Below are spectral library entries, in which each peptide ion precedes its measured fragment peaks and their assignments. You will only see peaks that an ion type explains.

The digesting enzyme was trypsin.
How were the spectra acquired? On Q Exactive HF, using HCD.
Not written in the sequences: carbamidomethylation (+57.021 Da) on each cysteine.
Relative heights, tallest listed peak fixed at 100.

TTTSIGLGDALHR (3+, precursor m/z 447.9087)
(951.5385; 10) [y9]
(838.4515; 58) [y8]
(781.4323; 19) [y7]
(668.3467; 100) [y6]
(651.3235; 20) [y6-NH3]
(650.3411; 8) [y6-H2O]
(611.3275; 16) [y5]
(543.2774; 5) [b6-H2O]
(496.3006; 43) [y4]
(425.2635; 22) [y3]
(312.1788; 40) [y2]
(295.1512; 6) [y2-NH3]
(286.1412; 12) [b3-H2O]
(258.1432; 17) [SIG internal]
(240.1344; 6) [SIG-H2O internal]
(228.1371; 5) [GLG internal]
(203.1024; 51) [b2]
(185.0921; 47) [b2-H2O]
(175.1214; 39) [y1]
(175.1078; 75) [a2]
(158.0925; 5) [y1-NH3]
Probability correct: 99%

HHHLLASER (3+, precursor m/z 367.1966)
(825.4645; 6) [y7]
(688.4012; 11) [y6]
(575.3158; 57) [y5]
(525.2673; 14) [b4]
(462.2315; 82) [y4]
(412.1849; 40) [b3]
(394.1736; 100) [b3-H2O]
(391.1933; 23) [y3]
(388.2094; 5) [HHL internal]
(374.1659; 8) [y3-NH3]
(287.1346; 8) [y2-NH3]
(275.1251; 74) [b2]
(257.1136; 5) [b2-H2O]
(247.1322; 9) [a2]
(217.0808; 9) [SE internal]
(175.1187; 63) [y1]
(158.0926; 13) [y1-NH3]
Probability correct: 99%